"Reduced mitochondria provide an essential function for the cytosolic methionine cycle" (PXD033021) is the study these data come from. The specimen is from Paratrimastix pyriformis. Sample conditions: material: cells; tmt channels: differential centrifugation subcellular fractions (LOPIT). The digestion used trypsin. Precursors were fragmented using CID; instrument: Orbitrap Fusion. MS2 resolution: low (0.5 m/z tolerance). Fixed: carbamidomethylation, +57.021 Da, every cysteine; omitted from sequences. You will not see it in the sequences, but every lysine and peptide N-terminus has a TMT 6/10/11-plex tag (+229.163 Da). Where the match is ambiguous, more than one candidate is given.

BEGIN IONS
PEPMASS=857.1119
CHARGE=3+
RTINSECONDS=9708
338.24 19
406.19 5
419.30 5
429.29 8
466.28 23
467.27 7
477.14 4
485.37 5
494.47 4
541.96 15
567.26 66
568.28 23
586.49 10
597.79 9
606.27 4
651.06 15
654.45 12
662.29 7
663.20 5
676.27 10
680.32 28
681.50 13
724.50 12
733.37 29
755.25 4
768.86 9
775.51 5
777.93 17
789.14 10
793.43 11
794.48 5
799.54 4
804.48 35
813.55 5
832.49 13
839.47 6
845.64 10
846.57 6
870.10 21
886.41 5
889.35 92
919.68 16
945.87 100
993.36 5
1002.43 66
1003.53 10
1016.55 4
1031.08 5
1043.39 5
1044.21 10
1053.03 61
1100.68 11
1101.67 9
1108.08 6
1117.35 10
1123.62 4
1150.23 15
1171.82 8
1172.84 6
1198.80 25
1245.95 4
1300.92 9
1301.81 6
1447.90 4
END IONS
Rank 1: QAPAGTMTLAEFEEALLTQYR (0.99)
Elemental formula: C111[13C]4H182N27[15N]O36S
Precursor error: +1.6 ppm
Cleavages seen: 13 of 20
Taxon: Paratrimastix pyriformis
Precursor neutral mass: 2568.314 Da
Residues the ladder does not order: Q1-A2, P3-G5, T6-M7, T8-L9, E14-A15, Y20-R21
Peak annotations:
y2	338.24
b2	429.29
y3	466.28
y3 isotope	467.27
y4	567.26
y4 isotope	568.28
b10^2+	586.49
b11^2+	651.06
b5	654.45
y5-H2O	662.29
y5	680.32
y5 isotope	681.50
b12^2+	724.50
y6-H2O	775.51
b13^2+	789.14
y6	793.43
y6 isotope	794.48
b7	886.41
b15^2+	889.35
b16^2+	945.87
b17^2+	1002.43
b18^2+	1053.03
b9	1100.68
b9 isotope	1101.67
b10	1171.82
b10 isotope	1172.84
b11	1300.92
b11 isotope	1301.81
b12	1447.90